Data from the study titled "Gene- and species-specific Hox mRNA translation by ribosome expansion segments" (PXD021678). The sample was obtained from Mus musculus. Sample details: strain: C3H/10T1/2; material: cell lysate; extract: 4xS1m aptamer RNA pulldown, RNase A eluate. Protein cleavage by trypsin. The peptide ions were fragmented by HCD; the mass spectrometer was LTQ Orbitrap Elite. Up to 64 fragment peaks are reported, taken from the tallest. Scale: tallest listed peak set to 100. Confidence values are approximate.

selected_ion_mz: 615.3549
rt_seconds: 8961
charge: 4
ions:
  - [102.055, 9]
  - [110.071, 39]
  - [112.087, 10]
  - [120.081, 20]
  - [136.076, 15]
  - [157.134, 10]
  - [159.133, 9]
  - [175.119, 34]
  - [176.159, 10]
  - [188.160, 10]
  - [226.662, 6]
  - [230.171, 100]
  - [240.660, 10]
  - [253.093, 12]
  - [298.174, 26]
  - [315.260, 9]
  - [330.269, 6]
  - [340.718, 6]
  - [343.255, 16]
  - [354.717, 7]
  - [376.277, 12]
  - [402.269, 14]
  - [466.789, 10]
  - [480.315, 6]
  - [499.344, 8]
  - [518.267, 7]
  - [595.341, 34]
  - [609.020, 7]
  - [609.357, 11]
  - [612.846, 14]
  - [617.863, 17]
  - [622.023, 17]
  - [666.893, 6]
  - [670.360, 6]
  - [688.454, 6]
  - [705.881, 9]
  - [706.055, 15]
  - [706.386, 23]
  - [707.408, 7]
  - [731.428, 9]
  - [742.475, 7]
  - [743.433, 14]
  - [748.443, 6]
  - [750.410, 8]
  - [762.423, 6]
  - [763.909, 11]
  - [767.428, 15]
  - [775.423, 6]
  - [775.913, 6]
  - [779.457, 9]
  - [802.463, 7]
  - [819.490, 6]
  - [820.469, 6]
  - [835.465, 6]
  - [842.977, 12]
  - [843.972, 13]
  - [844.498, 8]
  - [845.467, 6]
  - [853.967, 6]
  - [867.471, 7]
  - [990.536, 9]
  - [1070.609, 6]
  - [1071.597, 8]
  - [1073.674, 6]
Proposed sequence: (tmt)-IHDLALRADYEIASK(tmt)ER
Estimated confidence: firm
Modifications: a TMT 6/10/11-plex tag on the N-terminus and a TMT 6/10/11-plex tag on K15
Molecular formula: C103[13C]8H182N28[15N]2O32
Theoretical neutral mass: 2457.3746 Da
Explained intensity: 65%
Bonds covered: 12 of 16
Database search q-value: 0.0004
From protein: Putative RNA-binding protein Luc7-like 1 (Luc7l, Q9CYI4)
Measured neutral mass: 2457.390 Da
Order not fixed by the main ion series: L6-R7, Y10-E11, S14-E16
Fragment matches: 102.055 = immonium E | 110.071 = immonium H | 112.087 = immonium R-NH3 | 136.076 = immonium Y | 175.119 = y1+ | 230.171 = tag ion | 240.660 = b2++ | 253.093 = int(HD) | 298.174 = b3++ | 315.260 = a1+ | 343.255 = b1+ | 354.717 = b4++ | 466.789 = y6++ | 480.315 = b2+ | 595.341 = b3+ | 609.357 = b9-NH3++ | 612.846 = y8++ | 617.863 = b9++ | 622.023 = y14+++ | 670.360 = y9++ | 705.881 = y10++ | 706.055 = y16+++ | 706.386 = y16+++ isotope | 731.428 = y4-NH3+ | 748.443 = y4+ | 763.909 = b11++ | 775.423 = y11-NH3++ | 779.457 = b5+ | 802.463 = y5-NH3+ | 819.490 = y5+ | 820.469 = b12++ | 867.471 = y13-NH3++